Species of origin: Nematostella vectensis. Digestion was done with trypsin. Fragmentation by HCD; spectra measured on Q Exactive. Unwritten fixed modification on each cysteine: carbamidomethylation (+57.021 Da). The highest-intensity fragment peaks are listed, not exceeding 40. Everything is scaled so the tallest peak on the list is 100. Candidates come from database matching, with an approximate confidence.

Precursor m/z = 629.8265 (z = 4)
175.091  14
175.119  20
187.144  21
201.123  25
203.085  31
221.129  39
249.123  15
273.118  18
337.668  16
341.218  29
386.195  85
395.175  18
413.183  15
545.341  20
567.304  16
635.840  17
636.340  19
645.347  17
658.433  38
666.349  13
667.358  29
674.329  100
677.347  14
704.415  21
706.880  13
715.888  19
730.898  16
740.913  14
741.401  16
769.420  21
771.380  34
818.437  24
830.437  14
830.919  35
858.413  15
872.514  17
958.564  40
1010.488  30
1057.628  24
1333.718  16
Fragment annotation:
| m/z | ion |
|---|---|
| 175.119 | y1 +R |
| 674.329 | y5 |
| 337.668 | y5 2+ |
| 771.380 | y6 +P |
| 386.195 | y6 2+ |
| 858.413 | y7 +S |
| 201.123 | b2 +LS |
| 567.304 | b9 2+ |
| 1333.718 | b11 +VT |
| 667.358 | b11 2+ |
| 715.888 | b12 2+ +P |
| 706.880 | b12-H2O 2+ |
| 413.183 | internal PPMS |
Top hit: LSYKYDLLHVTPPMSPPECLR (fairly high, 90%)
Mods: only the fixed ones | Molecular formula: C114H178N28O32S2 | Theoretical neutral mass: 2515.2603 Da | Error: +6.6 ppm | Explained intensity: 41% | Backbone bonds with an ion: 8 of 20 | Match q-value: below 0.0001 | Protein's organism: Nematostella vectensis | Precursor neutral mass: 2515.277 Da